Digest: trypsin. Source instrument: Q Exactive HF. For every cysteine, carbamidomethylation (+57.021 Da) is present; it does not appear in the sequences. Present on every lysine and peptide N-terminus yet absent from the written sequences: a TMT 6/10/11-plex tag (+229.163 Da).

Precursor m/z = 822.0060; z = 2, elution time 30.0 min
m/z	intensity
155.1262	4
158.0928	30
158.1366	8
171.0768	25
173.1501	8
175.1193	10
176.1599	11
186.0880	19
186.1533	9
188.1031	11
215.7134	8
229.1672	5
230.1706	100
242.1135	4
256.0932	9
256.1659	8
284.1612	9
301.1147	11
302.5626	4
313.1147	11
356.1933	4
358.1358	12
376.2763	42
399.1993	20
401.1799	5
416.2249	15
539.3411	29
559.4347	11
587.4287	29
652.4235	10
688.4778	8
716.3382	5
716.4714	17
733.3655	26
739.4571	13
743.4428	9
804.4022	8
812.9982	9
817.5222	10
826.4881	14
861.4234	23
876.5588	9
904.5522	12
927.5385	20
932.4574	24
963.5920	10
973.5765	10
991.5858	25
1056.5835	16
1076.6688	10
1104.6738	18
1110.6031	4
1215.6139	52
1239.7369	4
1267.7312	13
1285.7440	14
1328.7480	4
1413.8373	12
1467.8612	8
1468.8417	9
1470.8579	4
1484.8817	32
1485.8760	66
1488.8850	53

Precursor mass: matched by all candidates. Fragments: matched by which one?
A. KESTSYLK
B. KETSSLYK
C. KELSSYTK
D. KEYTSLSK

It is B, KETSSLYK. Totals of matched b and y ions: 10 for A, 14 for B, 6 for C and 6 for D.

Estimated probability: 99%
Marked peaks: [(376.2763, "y1"), (539.3411, "y2"), (652.4235, "y3"), (739.4571, "y4"), (826.4881, "y5"), (927.5385, "y6"), (1056.5835, "y7"), (587.4287, "b1"), (716.4714, "b2"), (817.5222, "b3"), (904.5522, "b4"), (991.5858, "b5"), (1104.6738, "b6"), (1267.7312, "b7"), (973.5765, "b5-H2O"), (559.4347, "a1"), (688.4778, "a2"), (876.5588, "a4"), (963.5920, "a5"), (1076.6688, "a6"), (1239.7369, "a7"), (812.9982, "parent-H2O²⁺"), (230.1706, "cleaved tag")]